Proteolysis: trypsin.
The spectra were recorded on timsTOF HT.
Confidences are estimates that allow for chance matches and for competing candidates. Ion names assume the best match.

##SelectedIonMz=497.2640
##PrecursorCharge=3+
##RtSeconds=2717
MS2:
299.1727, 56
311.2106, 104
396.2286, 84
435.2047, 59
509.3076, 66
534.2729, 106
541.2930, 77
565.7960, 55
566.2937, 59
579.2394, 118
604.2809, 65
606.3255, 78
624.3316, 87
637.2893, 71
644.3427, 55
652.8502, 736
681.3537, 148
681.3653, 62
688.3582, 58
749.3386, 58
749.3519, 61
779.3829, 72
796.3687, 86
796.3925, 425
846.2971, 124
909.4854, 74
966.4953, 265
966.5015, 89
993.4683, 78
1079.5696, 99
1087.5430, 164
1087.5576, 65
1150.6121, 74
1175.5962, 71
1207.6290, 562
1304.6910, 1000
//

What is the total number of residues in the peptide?
Its length is 15 residues.

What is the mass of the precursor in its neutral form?
A neutral mass of 1488.770 Da follows from (m/z − 1.00728) × 3.

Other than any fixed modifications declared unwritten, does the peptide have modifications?
Yep: deamidation on N9.

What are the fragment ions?
624.33: y5 | 681.35: y6 +G | 796.39: y7 +N[Deamidated] | 909.49: y8 +L | 966.50: y9 +G | 1079.57: y10 +L | 1150.61: y11 +A | 1207.63: y12 +G | 1304.69: y13 +P | 652.85: y13 2+ | 688.36: y14 2+ +A | 606.33: y5-H2O | 644.34: y13-NH3 2+ | 299.17: internal GALG | 509.31: internal PGALGL

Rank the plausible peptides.
NAPGALGLN[Deamidated]GKYDAK, 99%

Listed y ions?
y5, y6, y7, y8, y9, y10, y11, y12, y13 and y14.

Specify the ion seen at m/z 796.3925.
It is y7 at m/z 796.3925: the last 7 residues (NGKYDAK), charge 1+.

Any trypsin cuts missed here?
1 altogether: after K11.

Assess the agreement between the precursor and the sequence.
Theoretical m/z = 497.2597, thus error = +8.7 ppm.